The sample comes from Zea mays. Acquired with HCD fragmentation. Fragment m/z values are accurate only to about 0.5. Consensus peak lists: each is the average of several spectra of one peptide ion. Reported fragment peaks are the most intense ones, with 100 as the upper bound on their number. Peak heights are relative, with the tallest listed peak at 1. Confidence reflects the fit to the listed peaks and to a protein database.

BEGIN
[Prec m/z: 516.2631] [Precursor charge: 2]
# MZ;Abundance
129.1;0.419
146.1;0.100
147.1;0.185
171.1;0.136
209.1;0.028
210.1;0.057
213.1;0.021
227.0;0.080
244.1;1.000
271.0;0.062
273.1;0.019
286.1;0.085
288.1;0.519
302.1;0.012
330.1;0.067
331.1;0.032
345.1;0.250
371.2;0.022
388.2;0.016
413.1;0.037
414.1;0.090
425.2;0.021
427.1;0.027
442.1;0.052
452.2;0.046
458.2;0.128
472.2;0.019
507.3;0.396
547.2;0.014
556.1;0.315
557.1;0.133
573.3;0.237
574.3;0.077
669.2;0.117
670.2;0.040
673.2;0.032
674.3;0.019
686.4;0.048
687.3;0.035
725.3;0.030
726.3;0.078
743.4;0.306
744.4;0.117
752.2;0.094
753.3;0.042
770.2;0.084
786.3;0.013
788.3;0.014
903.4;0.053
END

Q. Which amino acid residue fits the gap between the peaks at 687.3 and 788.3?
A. The distance between the peaks is 101.0, which fits the residue mass of threonine (T), 101.0.

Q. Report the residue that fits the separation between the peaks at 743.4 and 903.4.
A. Gap of 160.0 observed, consistent with residue mass 160.0 for cysteine (C) with carbamidomethylation.

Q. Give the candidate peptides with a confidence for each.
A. QC[+57.0215]GLDITPK
Reliability: 0.99

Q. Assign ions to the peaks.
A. 147.1 y1; 244.1 y2; 345.1 y3; 458.2 y4; 573.3 y5; 686.4 y6; 743.4 y7; 903.4 y8; 452.2 y8++; 687.3 b6; 788.3 b7; 129.1 y1-H2O; 227.0 y2-NH3; 725.3 y7-H2O; 726.3 y7-NH3; 271.0 b2-H2O; 442.1 b4-NH3; 556.1 b5-H2O; 669.2 b6-H2O; 770.2 b7-H2O; 507.3 prec-H2O++; 744.4 y7 iso1

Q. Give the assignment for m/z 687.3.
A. m/z 687.3 is assigned as b6, that is, the first 6 residues (QCGLDI), charge 1+.